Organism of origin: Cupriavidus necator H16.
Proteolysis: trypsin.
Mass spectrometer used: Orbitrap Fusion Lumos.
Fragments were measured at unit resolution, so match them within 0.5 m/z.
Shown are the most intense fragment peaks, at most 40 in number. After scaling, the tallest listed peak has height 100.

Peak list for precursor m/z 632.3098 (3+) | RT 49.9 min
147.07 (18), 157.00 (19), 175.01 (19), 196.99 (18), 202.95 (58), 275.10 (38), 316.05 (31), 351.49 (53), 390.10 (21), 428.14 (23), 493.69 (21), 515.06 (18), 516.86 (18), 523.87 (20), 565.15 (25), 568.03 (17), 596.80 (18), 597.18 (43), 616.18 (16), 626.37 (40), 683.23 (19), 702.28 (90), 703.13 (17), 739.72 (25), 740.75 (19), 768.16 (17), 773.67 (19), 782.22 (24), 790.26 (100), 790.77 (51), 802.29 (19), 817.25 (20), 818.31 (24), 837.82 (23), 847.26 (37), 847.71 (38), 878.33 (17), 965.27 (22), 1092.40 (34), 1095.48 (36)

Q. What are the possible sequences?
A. SDLTNSGKKFDPNTDGAK (confidence 0.99)

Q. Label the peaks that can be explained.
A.
y(1): 147.07
a(2): 175.01
b(2): 202.95
y(3): 275.10
b(3): 316.05
y(7)^2: 351.49
y(4): 390.10
y(14)^3: 493.69
y(16)^3: 565.15
b(11)^2: 597.18
parent-H2O^3: 626.37
y(13)^2: 683.23
y(7): 702.28
y(7) 13C: 703.13
y(14)^2: 739.72
y(15)^2: 790.26
b(15)-NH3^2 or b(15)-H2O^2: 802.29
y(8): 817.25
y(16)-H2O^2: 837.82
y(16)^2: 847.26
y(10): 1092.40

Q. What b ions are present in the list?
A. b2, b3 and b11.

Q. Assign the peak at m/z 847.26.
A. m/z 847.26 is assigned as y(16)^2, that is, the last 16 residues (LTNSGKKFDPNTDGAK), charge 2+.